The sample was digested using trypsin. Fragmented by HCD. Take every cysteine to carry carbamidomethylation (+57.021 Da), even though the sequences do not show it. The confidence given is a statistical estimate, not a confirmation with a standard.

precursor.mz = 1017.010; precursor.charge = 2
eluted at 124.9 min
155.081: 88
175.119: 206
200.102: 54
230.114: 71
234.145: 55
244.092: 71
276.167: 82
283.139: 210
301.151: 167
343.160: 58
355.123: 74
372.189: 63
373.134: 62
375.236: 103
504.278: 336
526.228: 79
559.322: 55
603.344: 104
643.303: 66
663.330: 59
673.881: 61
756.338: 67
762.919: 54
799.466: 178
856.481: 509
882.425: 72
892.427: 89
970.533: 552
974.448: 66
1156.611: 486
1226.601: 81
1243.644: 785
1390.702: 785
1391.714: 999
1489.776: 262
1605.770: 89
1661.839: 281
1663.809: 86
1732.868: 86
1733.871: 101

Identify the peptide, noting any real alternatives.
ATQAGDVFSWNGPVVEVTR
Match probability: 99%

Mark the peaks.
b2-H2O: 155.081
y1: 175.119
int(QA): 200.102
int(TQ): 230.114
int(AGD): 244.092
y2: 276.167
b3-H2O: 283.139
b3: 301.151
int(AGDV): 343.160
b4: 372.189
y3: 375.236
y4: 504.278
b6-H2O: 526.228
y5: 603.344
b7: 643.303
y7: 799.466
y8: 856.481
y9: 970.533
y10: 1156.611
y11: 1243.644
y12: 1390.702
y12 iso1: 1391.714
y13: 1489.776
y15: 1661.839
y16: 1732.868
y16 iso1: 1733.871